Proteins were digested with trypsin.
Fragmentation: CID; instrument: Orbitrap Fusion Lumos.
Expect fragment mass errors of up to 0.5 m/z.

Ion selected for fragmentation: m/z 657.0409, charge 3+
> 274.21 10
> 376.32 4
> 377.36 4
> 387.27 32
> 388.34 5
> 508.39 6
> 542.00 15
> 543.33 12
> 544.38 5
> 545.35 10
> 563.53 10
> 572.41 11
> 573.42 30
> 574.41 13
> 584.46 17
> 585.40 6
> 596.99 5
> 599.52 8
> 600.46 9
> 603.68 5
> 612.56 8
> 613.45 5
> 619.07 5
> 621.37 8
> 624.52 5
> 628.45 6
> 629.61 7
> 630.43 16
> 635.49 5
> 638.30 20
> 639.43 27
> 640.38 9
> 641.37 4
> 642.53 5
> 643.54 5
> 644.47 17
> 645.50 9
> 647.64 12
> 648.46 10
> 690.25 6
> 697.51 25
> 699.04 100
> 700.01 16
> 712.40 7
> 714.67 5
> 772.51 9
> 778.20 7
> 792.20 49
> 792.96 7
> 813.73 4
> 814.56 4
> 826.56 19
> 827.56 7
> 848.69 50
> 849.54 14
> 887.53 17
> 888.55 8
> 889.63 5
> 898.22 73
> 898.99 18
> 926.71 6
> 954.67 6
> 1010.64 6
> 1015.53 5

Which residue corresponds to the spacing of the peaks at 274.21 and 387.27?
The gap equals 113.06 and corresponds to leucine or isoleucine (L/I), which has a residue mass of 113.08.

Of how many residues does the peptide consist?
The peptide is 14 residues long.

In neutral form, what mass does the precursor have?
Multiplying (m/z − 1.00728) by 3 gives a neutral mass of 1968.101 Da.

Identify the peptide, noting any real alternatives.
[+229.1629]-LQILEQQDQAWLVR
Probability correct: 0.99

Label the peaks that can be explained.
y2+ at 274.21; y3+ at 387.27; y3+ 13C at 388.34; y8++ at 508.39; b7++ at 542.00; y9-H2O++ at 563.53; y9++ at 572.41; y4+ at 573.42; y4+ 13C at 574.41; b3+ at 584.46; b3+ 13C at 585.40; b8++ at 599.52; y5+ at 644.47; y5+ 13C at 645.50; b4+ at 697.51; b10++ at 699.04; y6+ at 772.51; b11++ at 792.20; b5+ at 826.56; b5+ 13C at 827.56; b12++ at 848.69; y7+ at 887.53; y7+ 13C at 888.55; b13++ at 898.22; b6+ at 954.67; y8+ at 1015.53

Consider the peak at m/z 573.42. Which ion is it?
m/z 573.42 corresponds to y4+, i.e. the last 4 residues (WLVR), charge 1+.

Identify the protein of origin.
NlpC/P60 domain-containing protein (Synpcc7942_0825, Q31Q12), residues 34 to 47; it is shared, with other genes numbering 1.

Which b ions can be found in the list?
b3, b4, b5, b6, b7, b8, b10, b11, b12 and b13.

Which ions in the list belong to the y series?
y2, y3, y4, y5, y6, y7, y8 and y9.